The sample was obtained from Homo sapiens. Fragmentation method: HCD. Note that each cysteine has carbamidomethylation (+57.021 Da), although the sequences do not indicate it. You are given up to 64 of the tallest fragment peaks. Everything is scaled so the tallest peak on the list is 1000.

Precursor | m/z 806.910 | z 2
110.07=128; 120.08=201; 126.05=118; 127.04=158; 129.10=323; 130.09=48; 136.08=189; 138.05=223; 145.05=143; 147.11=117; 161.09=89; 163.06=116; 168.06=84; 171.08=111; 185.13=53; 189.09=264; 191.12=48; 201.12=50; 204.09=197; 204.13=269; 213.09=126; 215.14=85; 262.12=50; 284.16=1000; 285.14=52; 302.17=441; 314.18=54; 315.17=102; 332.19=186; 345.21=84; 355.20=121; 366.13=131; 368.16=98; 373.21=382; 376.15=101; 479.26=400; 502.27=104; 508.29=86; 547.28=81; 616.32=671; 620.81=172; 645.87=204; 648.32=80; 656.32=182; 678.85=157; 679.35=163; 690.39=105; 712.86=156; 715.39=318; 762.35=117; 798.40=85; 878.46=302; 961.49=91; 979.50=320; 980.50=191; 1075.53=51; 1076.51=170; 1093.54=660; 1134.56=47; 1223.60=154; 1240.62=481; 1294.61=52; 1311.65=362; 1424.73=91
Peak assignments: imm. H (110.07), imm. F (120.08), y1-18 (129.10), y1-17 (130.09), imm. Y (136.08), y1 (147.11), a2 (161.09), b2-18 (171.08), LA internal (185.13), b2 (189.09), y2 (204.13), TL internal (215.14), FN internal (262.12), b3-18 (284.16), HF internal (285.14), b3 (302.17), y3-18 (314.18), y3-17 (315.17), y3 (332.19), a4 (345.21), b4-18 (355.20), b4 (373.21), y4 (479.26), b5-18 (502.27), y9^2 (547.28), y5 (616.32), y10^2 (620.81), y11^2 (656.32), y12^2 (712.86), y6 (715.39), precursor-17^2 (798.40), y7 (878.46), y8-18 (961.49), y8 (979.50), y9-18 (1075.53), y9-17 (1076.51), y9 (1093.54), b10 (1134.56), y10-17 (1223.60), y10 (1240.62), y11-17 (1294.61), y11 (1311.65), y12 (1424.73)
Rank 1: STLAFNTYVHFQGK, 99%
Share of listed intensity explained: 78%; Bonds covered: 12 of 13; Protein: Angiotensinogen (AGT, P01019); Species: Homo sapiens; Neutral mass: 1611.805 Da; Order not shown by the fragments: S1-T2